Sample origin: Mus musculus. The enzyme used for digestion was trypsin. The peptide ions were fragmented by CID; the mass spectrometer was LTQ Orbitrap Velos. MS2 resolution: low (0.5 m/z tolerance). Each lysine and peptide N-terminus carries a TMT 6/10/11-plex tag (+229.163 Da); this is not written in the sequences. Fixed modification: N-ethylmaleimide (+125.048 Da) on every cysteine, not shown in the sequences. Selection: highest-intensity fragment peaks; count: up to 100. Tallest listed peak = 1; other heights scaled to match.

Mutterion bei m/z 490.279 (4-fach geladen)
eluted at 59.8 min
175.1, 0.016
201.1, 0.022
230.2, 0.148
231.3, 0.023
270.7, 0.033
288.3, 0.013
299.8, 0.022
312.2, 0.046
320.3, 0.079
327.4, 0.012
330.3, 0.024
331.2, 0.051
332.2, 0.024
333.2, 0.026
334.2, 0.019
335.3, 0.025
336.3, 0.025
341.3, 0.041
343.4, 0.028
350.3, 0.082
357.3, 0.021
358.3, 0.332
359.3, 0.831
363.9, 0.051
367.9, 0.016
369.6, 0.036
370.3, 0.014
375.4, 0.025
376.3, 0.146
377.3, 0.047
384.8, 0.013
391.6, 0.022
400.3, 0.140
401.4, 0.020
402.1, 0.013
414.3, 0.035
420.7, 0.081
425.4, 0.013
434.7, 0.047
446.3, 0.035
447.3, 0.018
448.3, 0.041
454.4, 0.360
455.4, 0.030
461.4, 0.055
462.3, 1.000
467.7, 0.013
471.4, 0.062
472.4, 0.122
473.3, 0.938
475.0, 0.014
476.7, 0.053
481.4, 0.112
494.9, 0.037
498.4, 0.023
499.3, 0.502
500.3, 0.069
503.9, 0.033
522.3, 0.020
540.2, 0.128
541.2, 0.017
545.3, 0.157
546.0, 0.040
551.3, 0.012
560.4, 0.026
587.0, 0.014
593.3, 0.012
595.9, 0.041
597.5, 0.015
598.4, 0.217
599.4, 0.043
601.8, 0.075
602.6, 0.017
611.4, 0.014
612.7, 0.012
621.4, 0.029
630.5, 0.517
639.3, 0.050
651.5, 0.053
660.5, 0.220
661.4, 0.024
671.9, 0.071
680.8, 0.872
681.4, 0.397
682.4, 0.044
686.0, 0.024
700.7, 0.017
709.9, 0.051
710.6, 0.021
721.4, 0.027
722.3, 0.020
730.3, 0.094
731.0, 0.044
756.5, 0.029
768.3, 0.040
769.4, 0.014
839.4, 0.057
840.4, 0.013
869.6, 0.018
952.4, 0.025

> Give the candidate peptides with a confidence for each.
LGVVTGLHLAEVCHR (high, 99%)

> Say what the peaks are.
312.2 is y(2); 343.4 is b(1); 350.3 is b(5)++; 400.3 is b(2); 401.4 is b(2) 13C; 454.4 is y(11)+++; 471.4 is a(3); 481.4 is b(3)-H2O or y(12)-H2O+++; 499.3 is b(3); 500.3 is b(3) 13C; 540.2 is y(3); 541.2 is y(3) 13C; 545.3 is y(8)++; 598.4 is b(4); 599.4 is b(4) 13C; 630.5 is y(10)++; 639.3 is y(4); 660.5 is b(11)++; 680.8 is y(11)++; 730.3 is y(12)++; 756.5 is b(6); 768.3 is y(5); 769.4 is y(5) 13C; 839.4 is y(6); 840.4 is y(6) 13C; 952.4 is y(7)

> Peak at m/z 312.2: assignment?
mz=312.2; ion=y(2); description=the last 2 residues (HR), charge 1+

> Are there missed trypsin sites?
There are none.

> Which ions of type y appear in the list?
y2, y3, y4, y5, y6, y7, y8, y10, y11 and y12.

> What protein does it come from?
Natural resistance-associated macrophage protein 2 (Slc11a2, P49282), residues 125 to 139.